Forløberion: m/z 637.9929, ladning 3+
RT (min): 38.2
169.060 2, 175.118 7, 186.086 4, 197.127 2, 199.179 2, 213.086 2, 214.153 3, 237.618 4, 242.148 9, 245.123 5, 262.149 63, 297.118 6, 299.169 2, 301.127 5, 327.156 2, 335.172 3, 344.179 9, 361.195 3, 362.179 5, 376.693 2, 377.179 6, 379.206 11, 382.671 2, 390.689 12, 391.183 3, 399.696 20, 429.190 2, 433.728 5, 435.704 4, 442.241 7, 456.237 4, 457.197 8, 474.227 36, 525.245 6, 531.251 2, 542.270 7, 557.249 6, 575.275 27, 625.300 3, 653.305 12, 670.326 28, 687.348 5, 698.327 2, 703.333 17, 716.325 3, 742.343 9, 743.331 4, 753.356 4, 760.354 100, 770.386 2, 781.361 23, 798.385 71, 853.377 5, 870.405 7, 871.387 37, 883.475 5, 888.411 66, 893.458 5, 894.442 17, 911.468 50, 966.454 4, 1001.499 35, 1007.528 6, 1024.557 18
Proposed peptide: QLHYQQILQGQTPDSR
How sure: 99%
Also possible: none
Modifications: none | Monoisotopic mass: 1910.9599 Da | Precursor error: -1.6 ppm | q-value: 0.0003 | Measured neutral mass: 1910.957 Da | Order not shown by the fragments: Q1-L2
Assignments:
- y1, 175.118
- y2, 262.149
- y3, 377.179
- y4, 474.227
- y4^2+, 237.618
- y5, 575.275
- y6, 703.333
- y7, 760.354
- y8, 888.411
- y9, 1001.499
- b2, 242.148
- b3, 379.206
- b4, 542.270
- b5, 670.326
- b6, 798.385
- b6^2+, 399.696
- b7, 911.468
- b7^2+, 456.237
- b8, 1024.557
- y2-NH3, 245.123
- y4-NH3, 457.197
- y7-H2O, 742.343
- y7-NH3, 743.331
- y8-H2O, 870.405
- y8-NH3, 871.387
- y8-H2O^2+, 435.704
- b3-H2O, 361.195
- b3-NH3, 362.179
- b4-NH3, 525.245
- b5-NH3, 653.305
- b5-NH3^2+, 327.156
- b6-NH3, 781.361
- b6-H2O^2+, 390.689
- b6-NH3^2+, 391.183
- b7-H2O, 893.458
- b7-NH3, 894.442
- b8-NH3, 1007.528
- a2, 214.153
- a6, 770.386
- a7, 883.475
- internal-QG, 186.086
- internal-PD, 213.086
- internal-LQG, 299.169
- internal-HY, 301.127

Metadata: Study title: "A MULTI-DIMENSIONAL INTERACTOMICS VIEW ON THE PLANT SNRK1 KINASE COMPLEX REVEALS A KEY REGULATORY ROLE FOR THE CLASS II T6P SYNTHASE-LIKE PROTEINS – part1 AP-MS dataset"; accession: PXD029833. The sample comes from Arabidopsis thaliana. Digestion protease: trypsin.